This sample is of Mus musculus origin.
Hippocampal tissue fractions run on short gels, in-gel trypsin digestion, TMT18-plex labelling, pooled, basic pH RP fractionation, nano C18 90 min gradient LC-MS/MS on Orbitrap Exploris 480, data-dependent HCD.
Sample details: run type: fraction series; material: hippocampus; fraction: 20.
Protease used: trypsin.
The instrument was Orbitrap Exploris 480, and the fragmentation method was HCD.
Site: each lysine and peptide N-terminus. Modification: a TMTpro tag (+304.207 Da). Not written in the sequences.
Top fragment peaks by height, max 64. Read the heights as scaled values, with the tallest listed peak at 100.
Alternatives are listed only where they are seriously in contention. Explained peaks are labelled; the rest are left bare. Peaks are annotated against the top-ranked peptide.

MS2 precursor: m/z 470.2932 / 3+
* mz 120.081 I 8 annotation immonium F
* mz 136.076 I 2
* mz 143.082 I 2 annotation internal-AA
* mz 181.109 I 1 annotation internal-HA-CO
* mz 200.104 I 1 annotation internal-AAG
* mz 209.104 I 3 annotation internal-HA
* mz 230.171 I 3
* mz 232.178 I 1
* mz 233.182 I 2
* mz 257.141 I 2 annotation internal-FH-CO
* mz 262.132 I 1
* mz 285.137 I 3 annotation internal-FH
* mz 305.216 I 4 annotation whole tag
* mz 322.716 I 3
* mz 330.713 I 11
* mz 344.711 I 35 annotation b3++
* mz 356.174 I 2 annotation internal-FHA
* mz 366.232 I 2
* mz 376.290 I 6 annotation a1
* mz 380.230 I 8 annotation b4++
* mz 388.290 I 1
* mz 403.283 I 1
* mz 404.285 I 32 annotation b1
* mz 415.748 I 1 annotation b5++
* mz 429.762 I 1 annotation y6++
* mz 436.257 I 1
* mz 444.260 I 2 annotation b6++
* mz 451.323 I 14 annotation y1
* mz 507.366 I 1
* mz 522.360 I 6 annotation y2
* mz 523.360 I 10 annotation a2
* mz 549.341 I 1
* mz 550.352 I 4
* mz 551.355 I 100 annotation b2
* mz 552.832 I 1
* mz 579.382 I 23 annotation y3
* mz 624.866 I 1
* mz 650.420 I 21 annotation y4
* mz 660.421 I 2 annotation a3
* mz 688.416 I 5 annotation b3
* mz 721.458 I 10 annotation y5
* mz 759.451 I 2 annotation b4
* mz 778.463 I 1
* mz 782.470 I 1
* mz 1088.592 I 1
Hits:
* VFHAAGAK | 0.99
Chemical formula: C53[13C]14H107N13[15N]4O15
Precursor mass error: +6.7 ppm
Explained intensity: 88%
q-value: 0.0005
Taxon: Mus musculus
Stretches of unproven order: none